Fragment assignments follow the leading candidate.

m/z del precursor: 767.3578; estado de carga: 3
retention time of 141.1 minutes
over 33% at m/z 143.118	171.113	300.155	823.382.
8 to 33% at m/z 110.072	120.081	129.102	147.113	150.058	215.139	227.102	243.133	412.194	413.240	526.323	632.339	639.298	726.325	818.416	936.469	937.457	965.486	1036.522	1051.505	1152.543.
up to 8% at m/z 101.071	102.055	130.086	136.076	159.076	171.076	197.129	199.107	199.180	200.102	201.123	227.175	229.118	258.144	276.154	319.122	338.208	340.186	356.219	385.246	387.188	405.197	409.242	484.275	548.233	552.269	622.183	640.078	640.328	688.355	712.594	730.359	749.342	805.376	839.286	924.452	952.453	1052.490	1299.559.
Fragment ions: y1+ (147.11) | y2+ (276.15) | y3+ (405.20) | y4+ (552.27) | y5+ (639.30) | y6+ (726.33) | y7+ (823.38) | y7++ (412.19) | y8+ (936.47) | y9+ (1051.51) | y10+ (1152.54) | y11+ (1299.56) | b2+ (171.11) | b3+ (300.16) | b4+ (413.24) | b5+ (526.32) | y1-H2O+ (129.10) | y1-NH3+ (130.09) | y2-H2O+ (258.14) | y3-H2O+ (387.19) | y7-H2O+ (805.38) | a2+ (143.12) | a4+ (385.25) | int. IL-CO (199.18) | int. AQ (200.10) | int. VE-CO (201.12) | int. EI-CO (215.14) | int. IL (227.18) | int. VE (229.12) | int. EI (243.13) | int. EIL-H2O (338.21) | int. EIL (356.22) | int. PSSFE (548.23) | Q immonium (101.07) | E immonium (102.06) | F immonium (120.08)
Proposed sequence: AVEILAQEM[Oxidation]M[Oxidation]TDLPSSFEEK
Confidence in the match: high, 99%
Calculated mass: 2299.0600 Da | Protein match: Sterol carrier protein 2 (SCP2, P22307) | Species: Homo sapiens | Measured neutral mass: 2299.052 Da | Order not fixed by the main ion series: A1-V2, A6-M9

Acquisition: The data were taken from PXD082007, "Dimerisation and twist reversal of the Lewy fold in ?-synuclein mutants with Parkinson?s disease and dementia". Source species: Homo sapiens. Recorded for this sample: material: brain; extract: sarkosyl-insoluble fraction; method: label-free LC-MS/MS, Q Exactive Plus. The enzyme used for digestion was trypsin. Fragment ions were generated by HCD.